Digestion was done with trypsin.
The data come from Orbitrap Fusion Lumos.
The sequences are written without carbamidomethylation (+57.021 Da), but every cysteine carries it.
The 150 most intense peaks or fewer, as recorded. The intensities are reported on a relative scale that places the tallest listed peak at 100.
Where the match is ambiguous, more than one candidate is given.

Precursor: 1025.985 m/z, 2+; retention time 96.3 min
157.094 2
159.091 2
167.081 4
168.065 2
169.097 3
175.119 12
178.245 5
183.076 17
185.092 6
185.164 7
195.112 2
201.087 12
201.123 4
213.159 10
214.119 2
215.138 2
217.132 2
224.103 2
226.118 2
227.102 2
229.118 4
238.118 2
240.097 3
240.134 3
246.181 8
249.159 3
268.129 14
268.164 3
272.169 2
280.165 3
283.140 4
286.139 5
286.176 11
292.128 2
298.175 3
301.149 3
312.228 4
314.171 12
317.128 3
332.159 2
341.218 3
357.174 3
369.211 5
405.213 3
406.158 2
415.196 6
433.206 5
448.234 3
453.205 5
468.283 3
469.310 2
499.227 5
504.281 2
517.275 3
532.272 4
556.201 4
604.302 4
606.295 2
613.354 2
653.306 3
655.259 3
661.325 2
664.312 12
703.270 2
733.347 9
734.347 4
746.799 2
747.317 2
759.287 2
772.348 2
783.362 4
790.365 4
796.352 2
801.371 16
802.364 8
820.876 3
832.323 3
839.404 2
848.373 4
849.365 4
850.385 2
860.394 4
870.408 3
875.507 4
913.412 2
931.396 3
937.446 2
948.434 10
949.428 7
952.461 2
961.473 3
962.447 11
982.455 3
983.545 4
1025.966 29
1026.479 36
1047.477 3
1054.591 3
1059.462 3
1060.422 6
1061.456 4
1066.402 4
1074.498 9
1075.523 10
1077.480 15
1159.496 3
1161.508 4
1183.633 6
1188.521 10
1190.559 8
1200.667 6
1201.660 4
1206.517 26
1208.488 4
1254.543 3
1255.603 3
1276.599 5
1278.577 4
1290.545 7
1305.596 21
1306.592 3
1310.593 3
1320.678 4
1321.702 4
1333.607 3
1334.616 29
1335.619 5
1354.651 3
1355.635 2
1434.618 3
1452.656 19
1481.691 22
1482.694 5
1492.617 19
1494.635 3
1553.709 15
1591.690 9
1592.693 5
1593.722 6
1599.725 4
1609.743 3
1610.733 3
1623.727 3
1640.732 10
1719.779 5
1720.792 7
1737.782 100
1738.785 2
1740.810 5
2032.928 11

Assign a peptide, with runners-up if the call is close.
1. [Acetyl]-SALPSTFVEEFHSESDVK	99%

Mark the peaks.
246.181 [y2] | 448.234 [y4] | 664.312 [y6] | 801.371 [y7] | 948.434 [y8] | 1077.480 [y9] | 1206.517 [y10] | 1305.596 [y11] | 653.306 [y11^2] | 1452.656 [y12] | 1553.709 [y13] | 1640.732 [y14] | 820.876 [y14^2] | 1737.782 [y15] | 961.473 [y17^2] | 201.087 [b2] | 314.171 [b3] | 802.364 [b14^2] | 783.362 [y7-H2O] | 931.396 [y8-NH3] | 1059.462 [y9-H2O] | 1188.521 [y10-H2O] | 1623.727 [y14-NH3] | 1719.779 [y15-H2O] | 1720.792 [y15-NH3] | 860.394 [y15-H2O^2] | 952.461 [y17-H2O^2] | 183.076 [b2-H2O] | 286.176 [a3] | 167.081 [int PS-H2O] | 185.092 [int PS] | 201.123 [int VE-CO] | 229.118 [int VE] | 268.129 [int PST-H2O] | 280.165 [int LPS-H2O] | 286.139 [int PST] | 298.175 [int LPS] | 369.211 [int ALPS] | 406.158 [int EEF] | 433.206 [int PSTF] | 532.272 [int PSTFV] | 1306.592 [y11 13C] | 1738.785 [y15 13C]

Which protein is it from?
NADP-dependent oxidoreductase domain-containing protein (g.25481, A0A1B6FMV4, Cuerna arida), residues 2 to 19.

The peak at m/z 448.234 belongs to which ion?
Peak at m/z 448.234, assigned y4: the last 4 residues (SDVK), charge 1+.

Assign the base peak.
m/z 1737.782 is assigned as y15, that is, the last 15 residues (PSTFVEEFHSESDVK), charge 1+.

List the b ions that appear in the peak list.
b2, b3 and b14.